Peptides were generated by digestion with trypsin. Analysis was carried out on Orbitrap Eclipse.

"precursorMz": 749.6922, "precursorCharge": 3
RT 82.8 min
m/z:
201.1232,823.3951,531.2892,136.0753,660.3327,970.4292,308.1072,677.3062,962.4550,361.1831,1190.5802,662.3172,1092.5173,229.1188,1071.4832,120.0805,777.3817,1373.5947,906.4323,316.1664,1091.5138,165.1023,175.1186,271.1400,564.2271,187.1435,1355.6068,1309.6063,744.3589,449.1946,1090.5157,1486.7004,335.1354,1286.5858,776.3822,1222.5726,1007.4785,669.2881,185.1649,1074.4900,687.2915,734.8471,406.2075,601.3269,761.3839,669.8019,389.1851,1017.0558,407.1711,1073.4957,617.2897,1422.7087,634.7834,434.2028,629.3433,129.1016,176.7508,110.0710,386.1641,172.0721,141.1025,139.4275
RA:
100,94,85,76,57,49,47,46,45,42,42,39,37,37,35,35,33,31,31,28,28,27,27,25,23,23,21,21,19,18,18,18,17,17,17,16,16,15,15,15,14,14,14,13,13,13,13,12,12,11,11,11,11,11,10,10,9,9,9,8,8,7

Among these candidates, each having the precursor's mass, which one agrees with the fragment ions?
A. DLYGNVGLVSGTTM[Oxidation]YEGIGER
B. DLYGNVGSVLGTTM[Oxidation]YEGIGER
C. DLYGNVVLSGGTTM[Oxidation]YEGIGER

The answer is C.

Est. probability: 99%
Interpreted peaks:
- imm Y, 136.0753
- internal-GN, 172.0721
- y1, 175.1186
- a2, 201.1232
- b2, 229.1188
- internal-GNV, 271.1400
- internal-YGN, 335.1354
- y3, 361.1831
- internal-YGNV, 434.2028
- b4, 449.1946
- y5, 531.2892
- y12-H2O^2, 634.7834
- y6, 660.3327
- b6, 662.3172
- y13^2, 687.2915
- y14-H2O^2, 734.8471
- b7-NH3, 744.3589
- b7, 761.3839
- y7, 823.3951
- y8-CH4SO, 906.4323
- y8, 970.4292
- y9-CH4SO, 1007.4785
- y9, 1071.4832
- y12-CH4SO, 1222.5726
- y12, 1286.5858
- y13-CH4SO, 1309.6063
- y13-H2O, 1355.6068
- y13, 1373.5947
- y14, 1486.7004